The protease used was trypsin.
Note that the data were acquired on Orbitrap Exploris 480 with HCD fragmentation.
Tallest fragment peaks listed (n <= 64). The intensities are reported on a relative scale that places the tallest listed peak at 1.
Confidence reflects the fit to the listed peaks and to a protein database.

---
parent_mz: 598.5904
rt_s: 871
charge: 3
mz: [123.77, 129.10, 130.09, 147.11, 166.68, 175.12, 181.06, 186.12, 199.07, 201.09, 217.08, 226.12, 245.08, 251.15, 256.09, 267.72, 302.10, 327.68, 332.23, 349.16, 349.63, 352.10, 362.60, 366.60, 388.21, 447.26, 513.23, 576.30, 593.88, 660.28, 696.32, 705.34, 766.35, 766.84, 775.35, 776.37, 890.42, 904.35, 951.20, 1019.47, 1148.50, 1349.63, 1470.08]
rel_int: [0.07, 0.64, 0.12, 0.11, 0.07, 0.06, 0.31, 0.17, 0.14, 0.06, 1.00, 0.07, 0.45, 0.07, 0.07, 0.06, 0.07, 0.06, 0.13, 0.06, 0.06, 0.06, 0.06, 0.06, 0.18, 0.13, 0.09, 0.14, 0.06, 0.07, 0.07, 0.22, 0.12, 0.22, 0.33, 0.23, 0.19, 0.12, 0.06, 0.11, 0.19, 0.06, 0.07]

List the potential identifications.
DEGTDKEENAEEDGKK (very strong)

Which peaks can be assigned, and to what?
129.10 y(1)-H2O; 130.09 y(1)-NH3; 147.11 y(1); 186.12 GK internal; 201.09 AE internal; 217.08 a(2); 245.08 b(2); 302.10 b(3); 332.23 y(3); 447.26 y(4); 576.30 y(5); 696.32 y(12) 2+; 705.34 y(6); 766.35 y(14)-H2O 2+; 766.84 y(14)-NH3 2+; 775.35 y(14) 2+; 776.37 y(7); 890.42 y(8); 904.35 b(8); 1019.47 y(9); 1148.50 y(10)

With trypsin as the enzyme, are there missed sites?
2, after K6 and K15.

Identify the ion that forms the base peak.
At m/z 217.08: a(2), corresponding to the first 2 residues (DE), charge 1+, minus CO.

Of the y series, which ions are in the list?
y1, y3, y4, y5, y6, y7, y8, y9, y10, y12 and y14.